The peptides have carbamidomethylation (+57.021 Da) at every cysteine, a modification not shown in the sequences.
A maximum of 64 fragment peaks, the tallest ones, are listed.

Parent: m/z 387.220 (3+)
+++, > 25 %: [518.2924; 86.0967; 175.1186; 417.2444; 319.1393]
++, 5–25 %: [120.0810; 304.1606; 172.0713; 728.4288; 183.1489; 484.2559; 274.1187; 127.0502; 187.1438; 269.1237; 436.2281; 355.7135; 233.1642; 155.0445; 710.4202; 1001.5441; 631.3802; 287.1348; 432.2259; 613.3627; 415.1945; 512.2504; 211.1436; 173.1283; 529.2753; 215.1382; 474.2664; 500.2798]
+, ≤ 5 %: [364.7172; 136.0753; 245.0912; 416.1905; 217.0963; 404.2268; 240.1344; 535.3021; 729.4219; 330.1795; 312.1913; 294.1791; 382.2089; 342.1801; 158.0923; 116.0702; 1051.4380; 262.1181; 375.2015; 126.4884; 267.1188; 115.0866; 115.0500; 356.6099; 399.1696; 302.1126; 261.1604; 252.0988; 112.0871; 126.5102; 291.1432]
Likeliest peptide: GNFLPITIER, probability 99%
Elemental formula: C53H86N14O15
Calculated monoisotopic mass: 1158.6397 Da
Explained intensity: 80%
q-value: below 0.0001
Annotation: 86.0967 is imm(L/I), 112.0871 is imm(R-NH3), 120.0810 is imm(F), 155.0445 is b2-NH3, 158.0923 is y1-NH3, 172.0713 is b2, 175.1186 is y1, 183.1489 is LP-CO internal, 187.1438 is IT-CO internal, 211.1436 is LP internal, 215.1382 is IT internal, 233.1642 is FL-CO internal, 261.1604 is FL internal, 262.1181 is NF internal, 287.1348 is y2-NH3, 291.1432 is a3, 294.1791 is PIT-H2O internal, 302.1126 is b3-NH3, 304.1606 is y2, 312.1913 is PIT internal, 319.1393 is b3, 355.7135 is y6-H2O++, 364.7172 is y6++, 375.2015 is NFL internal, 404.2268 is a4, 415.1945 is b4-NH3, 417.2444 is y3, 432.2259 is b4, 500.2798 is y4-H2O, 512.2504 is b5-NH3, 518.2924 is y4, 529.2753 is b5, 613.3627 is y5-H2O, 631.3802 is y5, 710.4202 is y6-H2O, 728.4288 is y6

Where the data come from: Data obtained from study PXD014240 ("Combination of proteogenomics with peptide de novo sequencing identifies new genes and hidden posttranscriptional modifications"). Source species: Sordaria macrospora. Experimental condition: strain: R19027 (wild type); genotype: wild type; genome: PRJNA391581; material: mycelium; time: 7 days; medium: BMM liquid medium; method: trypsin digestion, pH 8. The peptides come from proteins digested with trypsin.